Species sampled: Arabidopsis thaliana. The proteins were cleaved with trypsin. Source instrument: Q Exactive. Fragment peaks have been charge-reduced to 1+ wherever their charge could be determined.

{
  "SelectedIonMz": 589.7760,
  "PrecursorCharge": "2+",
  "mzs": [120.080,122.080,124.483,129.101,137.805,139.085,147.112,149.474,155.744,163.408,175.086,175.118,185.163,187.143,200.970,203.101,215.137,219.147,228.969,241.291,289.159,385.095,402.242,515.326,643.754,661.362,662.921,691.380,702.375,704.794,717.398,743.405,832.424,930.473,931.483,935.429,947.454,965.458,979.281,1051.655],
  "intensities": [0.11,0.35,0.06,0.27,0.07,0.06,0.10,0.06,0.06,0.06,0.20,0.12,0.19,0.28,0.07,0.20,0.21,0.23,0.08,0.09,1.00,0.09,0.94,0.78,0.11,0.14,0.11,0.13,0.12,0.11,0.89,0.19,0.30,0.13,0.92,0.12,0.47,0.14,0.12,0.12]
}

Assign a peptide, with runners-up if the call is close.
GSSDDW[+15.9949]LIGGR
Probability correct: 90%

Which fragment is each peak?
{"y1": 175.118, "y3": 289.159, "y4": 402.242, "y5": 515.326, "y6": 717.398, "y7": 832.424, "y8": 947.454}

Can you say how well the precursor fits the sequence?
The calculated m/z is 589.7755, so the error is +0.9 ppm.

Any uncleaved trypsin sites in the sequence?
No, none.

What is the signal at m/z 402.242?
m/z 402.242 represents y4, namely the last 4 residues (IGGR), charge 1+.